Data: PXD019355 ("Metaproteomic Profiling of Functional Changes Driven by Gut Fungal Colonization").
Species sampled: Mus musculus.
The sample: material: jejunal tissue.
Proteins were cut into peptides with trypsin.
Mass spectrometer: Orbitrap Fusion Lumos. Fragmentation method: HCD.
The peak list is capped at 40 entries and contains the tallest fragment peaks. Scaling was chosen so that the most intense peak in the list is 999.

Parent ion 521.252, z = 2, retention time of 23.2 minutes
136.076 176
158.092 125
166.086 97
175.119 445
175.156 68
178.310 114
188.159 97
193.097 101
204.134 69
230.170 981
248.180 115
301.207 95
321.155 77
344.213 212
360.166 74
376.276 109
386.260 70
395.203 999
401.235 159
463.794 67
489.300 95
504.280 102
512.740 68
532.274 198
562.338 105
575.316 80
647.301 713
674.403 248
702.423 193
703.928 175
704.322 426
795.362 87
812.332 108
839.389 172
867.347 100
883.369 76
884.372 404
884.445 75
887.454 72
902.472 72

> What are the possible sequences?
[TMT6plex]-NGMDGYR
Match confidence: almost certain
Other contenders: -

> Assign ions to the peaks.
395.203 [y3] | 230.170 [whole tag] | 647.301 [b4] | 175.119 [y1] | 704.322 [b5] | 344.213 [b1] | 532.274 [b3] | 136.076 [imm Y] | 401.235 [b2] | 158.092 [y1-NH3] | 504.280 [a3] | 321.155 [y2-NH3] | 512.740 [precursor-NH3^2]

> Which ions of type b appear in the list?
b1, b2, b3, b4 and b5.